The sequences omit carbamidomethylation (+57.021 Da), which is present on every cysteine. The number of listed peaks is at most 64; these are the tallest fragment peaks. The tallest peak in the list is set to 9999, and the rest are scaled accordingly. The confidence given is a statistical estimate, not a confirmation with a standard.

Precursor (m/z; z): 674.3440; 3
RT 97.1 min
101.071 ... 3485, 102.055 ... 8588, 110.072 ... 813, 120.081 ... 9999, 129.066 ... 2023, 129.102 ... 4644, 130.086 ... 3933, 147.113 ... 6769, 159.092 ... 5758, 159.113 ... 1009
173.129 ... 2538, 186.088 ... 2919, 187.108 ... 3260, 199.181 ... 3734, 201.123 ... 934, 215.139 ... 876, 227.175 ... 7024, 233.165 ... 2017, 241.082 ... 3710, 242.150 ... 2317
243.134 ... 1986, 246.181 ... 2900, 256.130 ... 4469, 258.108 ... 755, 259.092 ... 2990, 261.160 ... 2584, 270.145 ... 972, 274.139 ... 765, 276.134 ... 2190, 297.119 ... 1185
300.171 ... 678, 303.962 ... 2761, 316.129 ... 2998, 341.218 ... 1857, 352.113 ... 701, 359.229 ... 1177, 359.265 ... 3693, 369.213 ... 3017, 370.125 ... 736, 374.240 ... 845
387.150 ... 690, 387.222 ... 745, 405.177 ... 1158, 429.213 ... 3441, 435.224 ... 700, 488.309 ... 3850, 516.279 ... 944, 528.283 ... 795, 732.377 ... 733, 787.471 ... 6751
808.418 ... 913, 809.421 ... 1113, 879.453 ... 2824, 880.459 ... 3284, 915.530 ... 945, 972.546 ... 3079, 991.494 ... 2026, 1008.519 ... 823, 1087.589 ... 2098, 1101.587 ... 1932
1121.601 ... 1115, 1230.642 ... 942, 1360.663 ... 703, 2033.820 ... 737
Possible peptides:
* VSSIFQEEEGQIWELVK (very high)
PTMs: none
Elemental formula: C92H141N21O30
Matched intensity: 75%
Backbone bonds with an ion: 12 of 16
Peak labels:
120.08 imm F
102.06 imm E
147.11 y1
787.47 y6
159.09 imm W
129.10 y1-H2O
256.13 b3-H2O
130.09 y1-NH3
488.31 y4
241.08 int. EE-H2O
359.27 y3
101.07 imm Q
429.21 int. IWE
187.11 b2
972.55 y8
369.21 b4-H2O
316.13 int. WE
259.09 int. EE
186.09 int. GQ
246.18 y2
261.16 int. IF
173.13 int. SI-CO
242.15 int. QI
276.13 int. FQ
233.17 int. IF-CO
243.13 int. EL
1101.59 y9
359.23 a4
405.18 int. FQE
159.11 a2
915.53 y7
516.28 b5-H2O
1230.64 y10
201.12 int. SI
215.14 int. EL-CO
528.28 int. WELV
274.14 b3
258.11 int. QE
387.22 b4
435.22 int. SSIF
387.15 int. QEE
300.17 int. IW

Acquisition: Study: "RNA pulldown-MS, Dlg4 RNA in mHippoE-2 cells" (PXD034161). Source organism: Mus musculus. Conditions of this sample: strain: mHippoE-2; material: hippocampal cell line lysate; extract: RNA pulldown, streptavidin-agarose, biotin elution. The proteins were cleaved with trypsin. Mass spectrometer used: Q Exactive HF.